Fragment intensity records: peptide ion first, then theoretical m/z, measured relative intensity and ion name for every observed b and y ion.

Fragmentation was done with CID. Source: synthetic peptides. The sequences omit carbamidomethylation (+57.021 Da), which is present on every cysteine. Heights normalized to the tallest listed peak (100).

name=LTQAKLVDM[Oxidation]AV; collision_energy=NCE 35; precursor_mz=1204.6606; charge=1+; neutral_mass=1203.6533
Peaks
414.235;7.0 b4
542.330;8.0 b5
655.414;28.0 b6
663.338;2.0 y6
754.482;48.0 b7
791.433;8.0 y7
862.470;7.0 y8
869.509;100.0 b8
990.529;4.0 y9
1016.544;19.0 b9
1087.582;42.0 b10
//

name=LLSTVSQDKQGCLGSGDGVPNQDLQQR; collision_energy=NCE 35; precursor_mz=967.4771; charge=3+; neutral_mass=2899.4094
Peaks
431.236;3.0 y3
499.754;21.0 y8²⁺
514.324;2.0 b5
544.320;3.0 y4
659.347;4.0 y5
707.339;1.0 y13²⁺
735.850;3.0 y14²⁺
787.406;4.0 y6
792.392;2.0 y15²⁺
816.406;1.0 b16²⁺
844.441;2.0 b8
872.408;1.0 y16²⁺
873.920;7.0 b17²⁺
900.918;2.0 y17²⁺
901.449;4.0 y7
902.431;7.0 b18²⁺
951.965;47.0 b19²⁺
998.501;100.0 y8
1000.491;13.0 b20²⁺
1028.995;3.0 y19²⁺
1086.509;3.0 y20²⁺
1100.595;2.0 b10
1121.542;3.0 b22²⁺
1150.538;2.0 y21²⁺
1154.591;4.0 y10
1157.616;1.0 b11
1179.056;2.0 b23²⁺
1194.054;13.0 y22²⁺
1235.598;3.0 b24²⁺
1243.588;2.0 y23²⁺
1269.618;1.0 y11
1294.112;2.0 y24²⁺
1299.627;2.0 b25²⁺
1317.647;2.0 b12
1326.640;2.0 y12
1337.628;7.0 y25²⁺
1363.656;2.0 b26²⁺
1430.731;3.0 b13
1470.693;2.0 y14
1487.752;1.0 b14
1574.784;1.0 b15
1902.923;7.0 b19
//

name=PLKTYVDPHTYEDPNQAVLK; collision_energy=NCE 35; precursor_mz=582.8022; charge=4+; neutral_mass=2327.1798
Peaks
260.197;5.0 y2
279.684;1.0 y5²⁺
339.239;1.0 b3
351.713;1.0 b6²⁺
359.265;7.0 y3
385.232;69.0 y7²⁺
409.226;71.0 b7²⁺
430.302;21.0 y4
439.228;4.0 b11³⁺
440.287;1.0 b4
442.745;3.0 y8²⁺
482.242;8.0 b12³⁺
504.588;5.0 y13³⁺
520.584;53.0 b13³⁺
526.282;5.0 b9²⁺
542.930;1.0 y14³⁺
552.935;5.0 b14³⁺
558.361;18.0 y5
576.806;2.0 b10²⁺
590.949;6.0 b15³⁺
630.307;2.0 y16³⁺
633.635;16.0 b16³⁺
639.322;1.0 y11²⁺
657.315;15.0 b17³⁺
658.338;3.0 b11²⁺
672.404;9.0 y6
690.337;6.0 b18³⁺
702.419;2.0 b6
707.852;1.0 y12²⁺
722.859;6.0 b12²⁺
728.032;3.0 b19³⁺
744.383;6.0 y19³⁺
756.378;51.0 y13²⁺
769.457;14.0 y7
780.372;100.0 b13²⁺
817.445;26.0 b7
828.899;10.0 b14²⁺
884.484;3.0 y8
885.920;7.0 b15²⁺
985.468;5.0 b17²⁺
1013.526;2.0 y9
1035.002;3.0 b18²⁺
//

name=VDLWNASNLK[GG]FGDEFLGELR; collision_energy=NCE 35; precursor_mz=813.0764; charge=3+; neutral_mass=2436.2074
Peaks
288.203;29.0 y2
294.179;1.0 y5²⁺
328.187;14.0 b3
367.713;4.0 y6²⁺
417.246;10.0 y3
432.235;1.0 y7²⁺
474.267;96.0 y4
514.266;26.0 b4
518.259;4.0 y9²⁺
587.351;76.0 y5
591.793;34.0 y10²⁺
628.309;35.0 b5
699.346;31.0 b6
701.859;13.0 b11²⁺
712.862;54.0 y11²⁺
730.370;12.0 b12²⁺
734.420;56.0 y6
769.404;36.0 y12²⁺
786.378;10.0 b7
787.884;19.0 b13²⁺
826.426;12.0 y13²⁺
852.405;8.0 b14²⁺
863.462;28.0 y7
869.942;79.0 y14²⁺
900.421;10.0 b8
905.460;60.0 y15²⁺
925.939;9.0 b15²⁺
962.482;100.0 y16²⁺
978.489;35.0 y8
982.481;27.0 b16²⁺
1010.992;9.0 b17²⁺
1013.505;29.0 b9
1035.510;77.0 y9
1055.521;74.0 y17²⁺
1075.513;19.0 b18²⁺
1112.063;57.0 y18²⁺
1132.055;3.0 b19²⁺
1169.577;28.0 y19²⁺
1182.579;61.0 y10
1255.643;17.0 b10
1402.711;1.0 b11
1424.717;4.0 y11
1459.733;1.0 b12
1574.760;1.0 b13
//

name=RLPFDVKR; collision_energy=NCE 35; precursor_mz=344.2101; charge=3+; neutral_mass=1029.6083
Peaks
175.119;16.0 y1
184.126;2.0 b3²⁺
201.645;100.0 y3²⁺
259.158;4.0 y4²⁺
270.192;15.0 b2
303.214;27.0 y2
315.174;2.0 b5²⁺
332.692;4.0 y5²⁺
367.245;2.0 b3
381.219;2.0 y6²⁺
402.282;9.0 y3
428.756;1.0 b7²⁺
437.761;3.0 y7²⁺
514.314;4.0 b4
517.309;8.0 y4
629.341;40.0 b5
//

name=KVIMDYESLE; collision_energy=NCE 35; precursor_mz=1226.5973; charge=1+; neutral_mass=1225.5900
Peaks
472.295;2.0 b4
587.322;12.0 b5
750.385;10.0 b6
879.428;29.0 b7
886.350;1.0 y7
966.460;25.0 b8
999.434;2.0 y8
1079.544;100.0 b9
//

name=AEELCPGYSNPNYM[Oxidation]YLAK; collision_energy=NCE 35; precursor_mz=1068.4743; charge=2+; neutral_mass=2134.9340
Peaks
330.130;1.0 b3
443.214;3.0 b4
494.297;3.0 y4
603.244;15.0 b5
641.333;3.0 y5
757.319;1.0 b7
767.356;18.0 y13²⁺
804.396;1.0 y6
847.371;30.0 y14²⁺
903.913;2.0 y15²⁺
920.382;14.0 b8
968.434;2.0 y16²⁺
1007.414;8.0 b9
1015.492;32.0 y8
1121.457;10.0 b10
1129.535;15.0 y9
1216.567;30.0 y10
1218.510;1.0 b11
1379.630;4.0 y11
1436.651;3.0 y12
1495.616;2.0 b13
1533.704;100.0 y13
1642.651;2.0 b14
1693.735;5.0 y14
1805.715;2.0 b15
1918.799;2.0 b16
1989.836;2.0 b17
//

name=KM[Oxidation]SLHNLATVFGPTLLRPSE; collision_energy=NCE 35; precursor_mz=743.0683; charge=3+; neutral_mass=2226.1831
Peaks
235.092;1.0 y2
332.145;13.0 y3
364.181;2.0 b6²⁺
420.723;4.0 b7²⁺
456.761;19.0 y8²⁺
476.254;2.0 b4
485.272;5.0 y9²⁺
488.246;15.0 y4
506.766;10.0 b9²⁺
556.300;25.0 b10²⁺
558.806;8.0 y10²⁺
601.330;21.0 y5
608.340;5.0 y11²⁺
613.313;6.0 b5
629.834;62.0 b11²⁺
658.864;73.0 y12²⁺
694.383;8.0 y13²⁺
706.871;4.0 b13²⁺
714.414;12.0 y6
727.356;4.0 b6
757.395;2.0 b14²⁺
807.946;2.0 y15²⁺
813.937;24.0 b15²⁺
815.462;7.0 y7
840.440;2.0 b7
870.479;28.0 b16²⁺
876.476;1.0 y16²⁺
911.477;7.0 b8
912.515;50.0 y8
948.530;100.0 b17²⁺
969.536;41.0 y9
976.534;8.0 y18²⁺
997.056;1.0 b18²⁺
1012.524;2.0 b9
1040.572;11.0 b19²⁺
1050.051;3.0 y19²⁺
1111.593;6.0 b10
1116.605;32.0 y10
1215.673;3.0 y11
1258.661;3.0 b11
1315.683;6.0 b12
1316.721;6.0 y12
1387.758;1.0 y13
//

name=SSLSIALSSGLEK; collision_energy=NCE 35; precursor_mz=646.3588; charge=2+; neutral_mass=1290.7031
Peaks
276.155;7.0 y2
288.155;4.0 b3
367.208;2.0 y7²⁺
375.187;12.0 b4
389.239;10.0 y3
446.261;41.0 y4
459.269;1.0 y9²⁺
488.271;19.0 b5
502.785;14.0 y10²⁺
533.293;58.0 y5
559.309;37.0 b6
602.843;10.0 y12²⁺
620.325;90.0 y6
672.393;28.0 b7
733.409;50.0 y7
759.425;14.0 b8
804.446;100.0 y8
846.457;25.0 b9
903.478;11.0 b10
917.530;21.0 y9
1004.562;18.0 y10
1016.562;9.0 b11
1117.646;3.0 y11
1145.605;14.0 b12
//

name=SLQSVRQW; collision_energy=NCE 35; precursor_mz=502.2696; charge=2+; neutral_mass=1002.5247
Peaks
201.123;28.0 b2
205.097;37.0 y1
329.182;17.0 b3
333.156;12.0 y2
336.195;3.0 b6²⁺
338.182;1.0 y5²⁺
400.225;13.0 b7²⁺
402.212;100.0 y6²⁺
416.214;12.0 b4
458.754;9.0 y7²⁺
489.257;64.0 y3
515.282;8.0 b5
588.325;26.0 y4
671.383;26.0 b6
675.357;69.0 y5
799.442;47.0 b7
803.416;34.0 y6
//